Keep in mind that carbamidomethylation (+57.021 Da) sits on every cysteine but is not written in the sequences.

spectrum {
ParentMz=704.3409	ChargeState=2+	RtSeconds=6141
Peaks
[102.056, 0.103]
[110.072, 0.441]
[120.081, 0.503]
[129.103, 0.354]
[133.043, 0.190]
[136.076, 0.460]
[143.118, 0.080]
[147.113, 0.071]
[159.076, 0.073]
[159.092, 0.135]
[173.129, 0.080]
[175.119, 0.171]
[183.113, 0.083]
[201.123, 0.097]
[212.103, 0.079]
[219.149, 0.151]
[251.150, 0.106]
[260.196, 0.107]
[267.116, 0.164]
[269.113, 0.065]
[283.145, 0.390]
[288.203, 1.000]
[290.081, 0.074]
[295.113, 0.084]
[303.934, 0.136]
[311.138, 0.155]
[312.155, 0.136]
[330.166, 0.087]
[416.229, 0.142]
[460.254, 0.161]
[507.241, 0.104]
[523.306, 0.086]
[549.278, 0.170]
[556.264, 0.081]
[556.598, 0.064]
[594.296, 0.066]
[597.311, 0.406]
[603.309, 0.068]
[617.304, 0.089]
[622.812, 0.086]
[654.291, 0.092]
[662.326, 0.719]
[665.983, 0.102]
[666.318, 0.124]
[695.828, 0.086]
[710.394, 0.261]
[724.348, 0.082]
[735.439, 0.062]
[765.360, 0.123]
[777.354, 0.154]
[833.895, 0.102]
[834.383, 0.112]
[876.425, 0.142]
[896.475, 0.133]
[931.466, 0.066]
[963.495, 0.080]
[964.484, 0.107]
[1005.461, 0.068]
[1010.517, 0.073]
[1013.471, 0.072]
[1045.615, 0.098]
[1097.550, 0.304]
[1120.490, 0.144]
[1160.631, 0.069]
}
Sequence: YFSNWLHGDIR, firm, 99%
Theoretical neutral mass: 1406.6731 Da; Precursor error: -4.2 ppm; Share of listed intensity explained: 50%; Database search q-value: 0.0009; Termini: one end was not made by the enzyme
Assigned peaks: {"175.12": "y1 +R", "288.20": "y2 +I", "460.25": "y4 +GD", "597.31": "y5 +H", "710.39": "y6 +L", "896.48": "y7 +W", "1010.52": "y8 +N", "1097.55": "y9 +S", "549.28": "y9²⁺", "622.81": "y10²⁺ +F", "311.14": "b2 +YF", "1005.46": "b8", "1120.49": "b9 +D", "283.15": "a2", "695.83": "precursor-NH3²⁺", "251.15": "int(LH)", "110.07": "Imm-H", "120.08": "Imm-F", "136.08": "Imm-Y", "159.09": "Imm-W"}

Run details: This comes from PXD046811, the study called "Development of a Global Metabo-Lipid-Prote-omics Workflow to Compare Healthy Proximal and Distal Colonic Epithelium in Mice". organism=Mus musculus. Experimental condition: genotype: wild type; health: healthy. Peptides were generated by digestion with trypsin. The instrument in this experiment was Q Exactive HF-X; ions were fragmented by HCD.